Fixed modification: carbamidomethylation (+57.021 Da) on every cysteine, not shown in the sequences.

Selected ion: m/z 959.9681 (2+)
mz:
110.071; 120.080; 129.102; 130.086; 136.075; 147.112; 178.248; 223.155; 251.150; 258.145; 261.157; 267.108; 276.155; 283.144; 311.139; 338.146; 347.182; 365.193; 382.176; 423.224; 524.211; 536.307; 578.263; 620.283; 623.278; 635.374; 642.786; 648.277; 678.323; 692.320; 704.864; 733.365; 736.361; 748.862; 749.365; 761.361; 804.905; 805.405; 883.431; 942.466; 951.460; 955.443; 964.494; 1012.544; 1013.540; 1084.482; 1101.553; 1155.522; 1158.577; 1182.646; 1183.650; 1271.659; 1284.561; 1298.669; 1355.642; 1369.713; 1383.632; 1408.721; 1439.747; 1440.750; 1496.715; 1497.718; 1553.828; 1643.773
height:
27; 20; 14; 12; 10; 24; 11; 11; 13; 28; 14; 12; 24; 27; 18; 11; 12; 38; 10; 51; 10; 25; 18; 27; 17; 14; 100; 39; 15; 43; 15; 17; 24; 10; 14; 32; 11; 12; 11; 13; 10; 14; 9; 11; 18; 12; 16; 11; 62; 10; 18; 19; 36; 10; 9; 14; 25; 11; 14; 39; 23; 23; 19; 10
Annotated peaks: y1 147.112 | y2 276.155 | y3 423.224 | y4 536.307 | y5 635.374 | y8 964.494 | y9 1101.553 | y10 1158.577 | y11 1271.659 | y12 1408.721 | y12²⁺ 704.864 | y14²⁺ 804.905 | b2 311.139 | b3 382.176 | b5 648.277 | b6 761.361 | b8 955.443 | b9 1084.482 | b10 1155.522 | b10²⁺ 578.263 | b11 1284.561 | b11²⁺ 642.786 | b12 1383.632 | b12²⁺ 692.320 | b13 1496.715 | b13²⁺ 748.862 | b14 1643.773 | y1-H2O 129.102 | y1-NH3 130.086 | y2-H2O 258.145 | a2 283.144 | a5 620.283 | a6 733.365 | a12 1355.642 | p-NH3²⁺ 951.460 | int(HI-CO) 223.155 | int(HI) 251.150 | int(LF) 261.157 | int(EH) 267.108 | int(AEH) 338.146 | H immonium 110.071 | F immonium 120.080 | Y immonium 136.075 | b13²⁺ M+1 749.365 | y14²⁺ M+1 805.405 | b13 M+1 1497.718
Best match: FYAEHIGHEAEVLFEK (confidence 99%)
Mods: none
Monoisotopic mass: 1917.9261 Da
Precursor mass error: -2.3 ppm
Matched intensity: 77%
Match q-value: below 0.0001
Observed mass: 1917.922 Da
Residues the ladder does not order: F1-Y2

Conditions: The sample was prepared from Prevotella intermedia ATCC 25611 = DSM 20706. Conditions of this sample: strain: ATCC 25611. enzyme=trypsin. Mass spectrometer: Orbitrap Fusion Lumos.